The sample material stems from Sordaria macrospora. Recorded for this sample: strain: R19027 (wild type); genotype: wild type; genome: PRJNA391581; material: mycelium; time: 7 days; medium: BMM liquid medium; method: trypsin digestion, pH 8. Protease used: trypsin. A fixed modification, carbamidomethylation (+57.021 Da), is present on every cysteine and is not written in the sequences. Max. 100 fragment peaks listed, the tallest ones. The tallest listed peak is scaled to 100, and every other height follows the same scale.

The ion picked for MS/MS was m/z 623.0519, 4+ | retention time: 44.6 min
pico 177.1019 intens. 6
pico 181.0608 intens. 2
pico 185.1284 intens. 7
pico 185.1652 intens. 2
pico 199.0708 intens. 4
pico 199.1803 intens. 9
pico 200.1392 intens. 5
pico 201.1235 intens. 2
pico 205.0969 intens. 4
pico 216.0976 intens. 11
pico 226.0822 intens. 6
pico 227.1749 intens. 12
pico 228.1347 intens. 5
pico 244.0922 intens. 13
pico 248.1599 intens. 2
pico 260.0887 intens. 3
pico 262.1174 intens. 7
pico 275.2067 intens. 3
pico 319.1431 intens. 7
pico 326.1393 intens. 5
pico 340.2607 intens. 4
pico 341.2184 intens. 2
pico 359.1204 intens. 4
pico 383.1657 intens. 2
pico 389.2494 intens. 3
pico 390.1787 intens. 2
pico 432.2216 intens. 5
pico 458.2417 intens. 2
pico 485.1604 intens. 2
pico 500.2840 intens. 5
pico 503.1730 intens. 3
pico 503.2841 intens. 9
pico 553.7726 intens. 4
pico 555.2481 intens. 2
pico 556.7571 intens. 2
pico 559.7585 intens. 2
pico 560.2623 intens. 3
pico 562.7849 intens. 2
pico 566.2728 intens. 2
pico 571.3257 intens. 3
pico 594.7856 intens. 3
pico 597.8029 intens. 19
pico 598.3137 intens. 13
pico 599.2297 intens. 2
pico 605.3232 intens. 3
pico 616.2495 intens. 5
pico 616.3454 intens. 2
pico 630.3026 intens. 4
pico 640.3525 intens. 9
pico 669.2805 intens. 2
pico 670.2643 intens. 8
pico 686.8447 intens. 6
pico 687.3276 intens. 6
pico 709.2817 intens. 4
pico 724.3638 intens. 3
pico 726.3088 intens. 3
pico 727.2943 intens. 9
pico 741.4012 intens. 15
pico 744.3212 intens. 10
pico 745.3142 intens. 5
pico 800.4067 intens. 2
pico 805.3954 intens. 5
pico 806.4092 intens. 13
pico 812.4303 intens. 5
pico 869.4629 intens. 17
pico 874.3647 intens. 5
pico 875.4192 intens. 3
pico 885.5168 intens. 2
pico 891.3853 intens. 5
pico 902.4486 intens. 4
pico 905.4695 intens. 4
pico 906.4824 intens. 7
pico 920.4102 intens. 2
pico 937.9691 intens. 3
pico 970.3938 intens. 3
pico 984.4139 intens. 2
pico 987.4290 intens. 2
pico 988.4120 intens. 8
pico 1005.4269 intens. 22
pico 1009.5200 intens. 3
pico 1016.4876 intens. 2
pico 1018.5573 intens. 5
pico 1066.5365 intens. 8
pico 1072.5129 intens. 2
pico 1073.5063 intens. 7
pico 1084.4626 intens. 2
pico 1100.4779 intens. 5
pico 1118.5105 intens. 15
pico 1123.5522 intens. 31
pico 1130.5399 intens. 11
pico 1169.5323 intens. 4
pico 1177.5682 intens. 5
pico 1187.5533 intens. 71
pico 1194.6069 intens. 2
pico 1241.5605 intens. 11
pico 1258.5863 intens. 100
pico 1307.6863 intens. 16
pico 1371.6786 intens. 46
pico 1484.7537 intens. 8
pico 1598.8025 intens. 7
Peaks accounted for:
275.21 y2 +KK
389.25 y3 +N
503.28 y4 +N
640.35 y5 +H
741.40 y6 +T
812.43 y7 +A
869.46 y8 +G
1016.49 y9 +M(ox)
1073.51 y10 +G
1130.54 y11 +G
1187.55 y12 +G
1258.59 y13 +A
1371.68 y14 +L
1484.75 y15 +L
1598.80 y16 +N
1123.55 y23^2+
244.09 b2 +NE
359.12 b3 +D
503.17 b5 +GS
616.25 b6 +L
744.32 b8 +AG
891.39 b9 +F
1005.43 b10 +N
1118.51 b11 +L
724.36 y6-NH3
1009.52 y10-CH4SO
1066.54 y11-CH4SO
556.76 y11-H2O^2+
1169.53 y12-H2O
1241.56 y13-NH3
1307.69 y14-CH4SO
226.08 b2-H2O
485.16 b5-H2O
599.23 b6-NH3
669.28 b7-H2O
670.26 b7-NH3
726.31 b8-H2O
727.29 b8-NH3
874.36 b9-NH3
987.43 b10-H2O
988.41 b10-NH3
216.10 a2
177.10 internal-GF-CO
185.13 internal-LA
199.18 internal-LL-CO
200.14 internal-NL-CO
201.12 internal-SL
205.10 internal-GF
227.17 internal-LL
228.13 internal-NL
260.09 internal-DGS
262.12 internal-FN
341.22 internal-NLL
390.18 internal-AGFN
432.22 internal-GFNL
Suggested sequence: NEDGSLAGFNLLAGGGM(ox)GATHNNKK
Probability correct: 99%
Mods: oxidation on M17 | Elemental formula: C103H165N33O37S | Theoretical neutral mass: 2488.1765 Da | Precursor mass error: +0.8 ppm | Intensity explained: 76% | Cleavages seen: 20 of 24 | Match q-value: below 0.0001 | From protein: Sulfite reductase [NADPH] subunit beta (SMACR_07163, A0A8S8ZTY8) | Neutral mass: 2488.178 Da